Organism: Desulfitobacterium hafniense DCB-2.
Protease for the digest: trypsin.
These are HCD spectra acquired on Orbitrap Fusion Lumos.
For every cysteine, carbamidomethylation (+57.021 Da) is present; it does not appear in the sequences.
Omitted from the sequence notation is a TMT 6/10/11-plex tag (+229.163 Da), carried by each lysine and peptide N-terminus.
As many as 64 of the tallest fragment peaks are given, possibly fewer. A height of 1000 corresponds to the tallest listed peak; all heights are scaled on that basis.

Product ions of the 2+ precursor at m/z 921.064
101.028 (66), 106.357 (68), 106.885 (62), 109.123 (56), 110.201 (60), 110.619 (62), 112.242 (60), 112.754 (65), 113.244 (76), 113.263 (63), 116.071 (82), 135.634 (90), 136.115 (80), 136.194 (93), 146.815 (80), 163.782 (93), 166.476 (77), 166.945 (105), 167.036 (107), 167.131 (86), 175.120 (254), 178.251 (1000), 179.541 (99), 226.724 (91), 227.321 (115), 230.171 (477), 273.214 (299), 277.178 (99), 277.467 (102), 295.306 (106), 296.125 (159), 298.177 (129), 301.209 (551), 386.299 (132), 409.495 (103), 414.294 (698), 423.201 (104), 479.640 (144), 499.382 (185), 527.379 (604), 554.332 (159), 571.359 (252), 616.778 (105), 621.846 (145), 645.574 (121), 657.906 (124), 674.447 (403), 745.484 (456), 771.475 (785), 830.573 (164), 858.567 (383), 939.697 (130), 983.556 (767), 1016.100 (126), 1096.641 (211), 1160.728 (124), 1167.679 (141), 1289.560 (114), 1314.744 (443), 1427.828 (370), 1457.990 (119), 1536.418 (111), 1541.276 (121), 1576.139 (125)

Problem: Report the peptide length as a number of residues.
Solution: The peptide has 15 residues.

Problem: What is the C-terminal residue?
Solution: Arginine, symbol R.

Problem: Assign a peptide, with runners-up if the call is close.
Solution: AIIFALPDTVPTVVR (99%)

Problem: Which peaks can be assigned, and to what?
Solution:
y_1	175.120
tag ion	230.171
a_1	273.214
int. TVP	298.177
b_1	301.209
a_2	386.299
b_2	414.294
a_3	499.382
b_3	527.379
y_5-NH3	554.332
y_5	571.359
b_4	674.447
b_5	745.484
y_7	771.475
a_6	830.573
b_6	858.567
y_9	983.556
y_10	1096.641
y_11	1167.679
y_12	1314.744
y_13	1427.828

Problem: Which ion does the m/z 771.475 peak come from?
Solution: For m/z 771.475, the assignment is y_7: the last 7 residues (TVPTVVR), charge 1+.

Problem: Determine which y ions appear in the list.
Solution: y1, y5, y7, y9, y10, y11, y12 and y13.

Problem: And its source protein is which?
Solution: Trk system potassium uptake protein TrkA (Dhaf_2907, B8FYK7), residues 427 to 441.